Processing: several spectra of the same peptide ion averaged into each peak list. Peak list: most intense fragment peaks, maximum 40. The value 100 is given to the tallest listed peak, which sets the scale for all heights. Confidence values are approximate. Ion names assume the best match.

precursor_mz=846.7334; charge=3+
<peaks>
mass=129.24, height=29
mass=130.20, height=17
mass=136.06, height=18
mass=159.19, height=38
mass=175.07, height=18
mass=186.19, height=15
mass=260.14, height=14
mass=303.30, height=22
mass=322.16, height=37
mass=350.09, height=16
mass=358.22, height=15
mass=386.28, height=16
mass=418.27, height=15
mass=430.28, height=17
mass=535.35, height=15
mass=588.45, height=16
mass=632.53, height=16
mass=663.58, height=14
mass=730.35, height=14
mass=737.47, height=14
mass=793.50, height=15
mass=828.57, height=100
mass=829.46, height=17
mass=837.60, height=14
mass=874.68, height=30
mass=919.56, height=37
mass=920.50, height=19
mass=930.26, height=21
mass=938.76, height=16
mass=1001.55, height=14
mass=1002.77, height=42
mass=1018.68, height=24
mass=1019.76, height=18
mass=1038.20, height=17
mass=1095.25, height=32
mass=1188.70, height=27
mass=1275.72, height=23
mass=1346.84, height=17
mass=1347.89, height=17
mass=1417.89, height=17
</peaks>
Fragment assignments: 1002.77 y(21)(2+); 159.19 imm. W; 322.16 a(2); 919.56 y(8); 1095.25 y(23)(2+); 874.68 y(18)(2+); 129.24 y(1)-H2O; 1188.70 y(11); 1018.68 y(9); 1275.72 y(12); 303.30 y(2); 920.50 y(8)+i; 1019.76 y(9)+i; 136.06 imm. Y; 1347.89 y(13)+i; 1346.84 y(13); 1038.20 y(22)(2+); 1417.89 y(14); 938.76 y(19)(2+); 632.53 y(5) or b(13)(2+); 418.27 y(3); 793.50 y(16)-H2O(2+); 535.35 b(4); 1001.55 y(9)-NH3
Shortlist:
1) WYNAGAQGSDAAASGLVASEVDDRK (prob. 0.99)
Residues whose order the peaks leave open: W1-Y2, G5-A6, G8-A11, G15-L16, A18-D22, R24-K25

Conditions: The biological material was derived from Zea mays. Fragmentation type: HCD. Low-resolution MS/MS; allow 0.5 m/z on fragment masses.